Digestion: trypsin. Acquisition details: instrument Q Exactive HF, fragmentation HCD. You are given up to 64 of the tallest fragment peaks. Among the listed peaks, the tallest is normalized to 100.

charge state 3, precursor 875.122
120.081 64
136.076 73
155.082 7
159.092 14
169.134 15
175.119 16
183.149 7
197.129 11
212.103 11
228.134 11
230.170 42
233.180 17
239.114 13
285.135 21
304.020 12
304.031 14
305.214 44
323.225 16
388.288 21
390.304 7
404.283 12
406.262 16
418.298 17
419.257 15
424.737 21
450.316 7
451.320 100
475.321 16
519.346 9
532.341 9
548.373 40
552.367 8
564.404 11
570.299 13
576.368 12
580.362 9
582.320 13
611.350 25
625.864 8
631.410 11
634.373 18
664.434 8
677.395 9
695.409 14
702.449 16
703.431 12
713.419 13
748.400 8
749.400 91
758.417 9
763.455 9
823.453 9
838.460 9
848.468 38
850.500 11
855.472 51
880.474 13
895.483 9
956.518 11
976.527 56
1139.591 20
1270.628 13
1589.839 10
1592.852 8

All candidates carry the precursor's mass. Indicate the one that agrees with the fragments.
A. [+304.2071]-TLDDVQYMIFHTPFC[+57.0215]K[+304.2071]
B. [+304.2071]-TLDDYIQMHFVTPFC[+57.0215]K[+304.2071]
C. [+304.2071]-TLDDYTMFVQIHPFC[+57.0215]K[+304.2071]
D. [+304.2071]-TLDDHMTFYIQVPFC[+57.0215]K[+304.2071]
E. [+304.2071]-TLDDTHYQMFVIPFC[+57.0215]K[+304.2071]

Option A: [+304.2071]-TLDDVQYMIFHTPFC[+57.0215]K[+304.2071].

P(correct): 0.99
Annotation: 120.081 -> imm. F, 136.076 -> imm. Y, 228.134 -> int(VQ), 239.114 -> int(HT), 285.135 -> int(FH), 305.214 -> intact tag, 406.262 -> b1, 451.320 -> y1, 519.346 -> b2, 611.350 -> y2, 634.373 -> b3, 749.400 -> b4, 758.417 -> y3, 848.468 -> b5, 855.472 -> y4, 956.518 -> y5, 976.527 -> b6, 1139.591 -> b7, 1270.628 -> b8